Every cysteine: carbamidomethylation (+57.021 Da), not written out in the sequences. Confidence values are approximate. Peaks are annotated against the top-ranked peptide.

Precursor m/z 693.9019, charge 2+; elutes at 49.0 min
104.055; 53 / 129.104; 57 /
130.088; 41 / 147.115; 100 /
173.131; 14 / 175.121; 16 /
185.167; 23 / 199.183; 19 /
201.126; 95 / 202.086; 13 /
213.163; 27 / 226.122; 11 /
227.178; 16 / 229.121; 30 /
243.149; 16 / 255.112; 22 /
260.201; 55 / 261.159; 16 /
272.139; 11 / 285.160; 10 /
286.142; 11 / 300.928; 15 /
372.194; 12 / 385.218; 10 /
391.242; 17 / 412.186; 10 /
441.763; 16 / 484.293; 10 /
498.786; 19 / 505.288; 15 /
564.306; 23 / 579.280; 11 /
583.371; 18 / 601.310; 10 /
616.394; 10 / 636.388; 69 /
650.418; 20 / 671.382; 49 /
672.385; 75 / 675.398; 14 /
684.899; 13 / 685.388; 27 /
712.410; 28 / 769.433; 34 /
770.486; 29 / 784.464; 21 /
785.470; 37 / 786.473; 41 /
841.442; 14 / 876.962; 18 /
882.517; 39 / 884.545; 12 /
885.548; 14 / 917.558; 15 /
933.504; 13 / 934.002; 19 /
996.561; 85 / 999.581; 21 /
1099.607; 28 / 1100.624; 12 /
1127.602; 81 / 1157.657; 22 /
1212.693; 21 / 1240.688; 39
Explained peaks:
- y1, 147.115
- y2, 260.201
- y3, 391.242
- y4, 505.288
- y6, 675.398
- y11 2+, 636.388
- b2, 272.139
- b4, 484.293
- b5, 583.371
- b6, 712.410
- b7, 769.433
- b7 2+, 385.218
- b8, 882.517
- b8 2+, 441.763
- b9, 996.561
- b9 2+, 498.786
- b10, 1127.602
- b10 2+, 564.306
- b11, 1240.688
- y1-H2O, 129.104
- y1-NH3, 130.088
- b2-NH3, 255.112
- a10, 1099.607
- a11, 1212.693
- p-H2O 2+, 684.899
- p-NH3 2+, 685.388
- internal-VI-CO, 185.167
- internal-VE-CO, 201.126
- internal-VI, 213.163
- internal-VE, 229.121
- internal-GIN, 285.160
- internal-VEG, 286.142
- immonium M, 104.055
Rank 1: DRVIVEGINMIK (99%)
Modified residues: none; Intensity explained: 65%; From protein: Large ribosomal subunit protein uL24 (rplX, A0A1D2JVC5); Protein positions: 31-42; Organism: Brochothrix thermosphacta

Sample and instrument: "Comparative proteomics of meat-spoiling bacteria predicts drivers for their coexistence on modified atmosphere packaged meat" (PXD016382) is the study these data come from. Conditions of this sample: material: bacterial cells; medium: meat simulation medium; time: exponential growth phase. Digestion was done with trypsin. The measurements used Q Exactive HF-X as the mass spectrometer and HCD for fragmentation.